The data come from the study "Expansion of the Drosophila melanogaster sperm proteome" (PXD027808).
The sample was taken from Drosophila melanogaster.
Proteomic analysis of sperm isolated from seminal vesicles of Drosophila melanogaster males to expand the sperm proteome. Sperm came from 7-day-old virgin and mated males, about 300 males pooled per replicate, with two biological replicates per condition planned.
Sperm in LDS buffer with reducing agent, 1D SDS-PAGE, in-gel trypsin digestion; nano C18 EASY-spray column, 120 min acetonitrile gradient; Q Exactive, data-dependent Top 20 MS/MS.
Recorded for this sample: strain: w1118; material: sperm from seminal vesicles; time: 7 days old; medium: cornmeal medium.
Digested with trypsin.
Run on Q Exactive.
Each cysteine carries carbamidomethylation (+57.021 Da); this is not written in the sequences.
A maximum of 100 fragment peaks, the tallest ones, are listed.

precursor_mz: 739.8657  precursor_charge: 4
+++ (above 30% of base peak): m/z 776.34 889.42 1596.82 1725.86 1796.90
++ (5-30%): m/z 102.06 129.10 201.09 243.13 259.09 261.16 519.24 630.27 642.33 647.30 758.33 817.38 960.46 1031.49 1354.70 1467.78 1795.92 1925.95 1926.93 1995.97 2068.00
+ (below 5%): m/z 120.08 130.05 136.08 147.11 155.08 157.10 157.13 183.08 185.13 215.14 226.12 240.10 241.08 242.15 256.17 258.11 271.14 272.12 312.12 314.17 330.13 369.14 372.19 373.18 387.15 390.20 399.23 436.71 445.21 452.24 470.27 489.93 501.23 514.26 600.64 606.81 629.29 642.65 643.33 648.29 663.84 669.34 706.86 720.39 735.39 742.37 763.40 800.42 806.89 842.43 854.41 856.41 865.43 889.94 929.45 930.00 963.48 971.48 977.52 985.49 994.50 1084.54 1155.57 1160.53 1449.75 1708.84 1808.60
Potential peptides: {"RLEAEKDELQAALEEAEAALEQEENK": "firm, 99%"}
Precursor mass error: +0.9 ppm
Intensity explained: 85%
Backbone bonds with an ion: 21 of 25
Neutral mass: 2955.434 Da
Residues the ladder does not order: R1-E3, E5-D7
Peak assignments:
* 1725.86 = b15
* 1596.82 = b14
* 1796.90 = b16
* 889.42 = y7
* 776.34 = y6
* 1467.78 = b13
* 1354.70 = b12
* 960.46 = y8
* 1925.95 = b17
* 102.06 = imm. E
* 1031.49 = y9
* 201.09 = EA internal
* 647.30 = y5
* 129.10 = y1-18
* 261.16 = y2
* 2068.00 = b19
* 758.33 = y6-18
* 243.13 = LE internal
* 642.33 = b11^2+
* 519.24 = y4
* 630.27 = y5-17
* 259.09 = EE internal
* 157.13 = AL-28 internal
* 372.19 = y3-18
* 147.11 = y1
* 330.13 = EAE internal
* 889.94 = b16-18^2+
* 1160.53 = y10
* 390.20 = y3
* 629.29 = y5-18
* 240.10 = EQ-18 internal
* 606.81 = b10^2+
* 185.13 = AL internal
* 312.12 = EAE-18 internal
* 258.11 = EQ internal
* 669.34 = b12-17^2+
* 1449.75 = b13-18
* 241.08 = EE-18 internal
* 842.43 = b7
* 1708.84 = b15-17
* 272.12 = AEA internal
* 963.48 = b17^2+
* 215.14 = LE-28 internal
* 1084.54 = b9
* 971.48 = b8
* 445.21 = y7^2+
* 489.93 = b13^3+
* 501.23 = y4-18
* 1155.57 = b21^2+
* 314.17 = LEA internal
* 399.23 = b3
* 387.15 = EQE internal
* 452.24 = b12^3+
* 183.08 = EA-18 internal
* 256.17 = AAL internal
* 369.14 = EQE-18 internal
* 436.71 = y7-17^2+
* 856.41 = b23^3+
* 642.65 = b17^3+
* 271.14 = QAA internal
* 470.27 = b4
* 242.15 = LQ internal
* 373.18 = y3-17